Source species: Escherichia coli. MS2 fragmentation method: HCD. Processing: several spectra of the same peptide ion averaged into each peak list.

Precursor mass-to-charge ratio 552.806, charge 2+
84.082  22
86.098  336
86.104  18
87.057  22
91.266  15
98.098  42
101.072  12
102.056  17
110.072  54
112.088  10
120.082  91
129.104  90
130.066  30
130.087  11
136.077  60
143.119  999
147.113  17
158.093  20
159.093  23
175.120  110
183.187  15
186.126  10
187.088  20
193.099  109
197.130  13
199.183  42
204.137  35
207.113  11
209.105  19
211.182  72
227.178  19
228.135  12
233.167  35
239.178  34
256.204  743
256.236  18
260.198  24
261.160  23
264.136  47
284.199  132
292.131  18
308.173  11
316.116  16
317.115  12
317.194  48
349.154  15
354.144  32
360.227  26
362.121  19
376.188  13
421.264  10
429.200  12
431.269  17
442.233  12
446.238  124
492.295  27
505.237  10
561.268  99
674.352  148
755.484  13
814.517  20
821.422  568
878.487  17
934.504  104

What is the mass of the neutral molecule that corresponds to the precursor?
Result 1103.597 Da; calc: (m/z − 1.00728) × 2.

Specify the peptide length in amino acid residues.
The peptide has 9 residues.

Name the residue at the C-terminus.
Arginine, R.

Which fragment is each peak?
mz,ion
175.120,y1
317.194,y3
446.238,y4
561.268,y5
674.352,y6
821.422,y7
934.504,y8
284.199,b2
431.269,b3
158.093,y1-17
143.119,a1
256.204,a2
233.167,LF-28 internal
261.160,LF internal
316.116,DEA internal
376.188,FLD internal
429.200,LDEA internal
505.237,FLDE internal
86.098,immonium L/I
102.056,immonium E
112.088,immonium R-17
120.082,immonium F

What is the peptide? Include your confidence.
- (cam)-LLFLDEAAR | 99%

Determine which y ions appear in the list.
y1, y3, y4, y5, y6, y7 and y8.

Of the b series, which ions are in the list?
b2 and b3.

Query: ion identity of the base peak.
At m/z 143.119: a1, corresponding to the first residue (L), charge 1+, minus CO.

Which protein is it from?
Chromosome partition protein MukB (mukB, P22523), residues 1402 to 1410.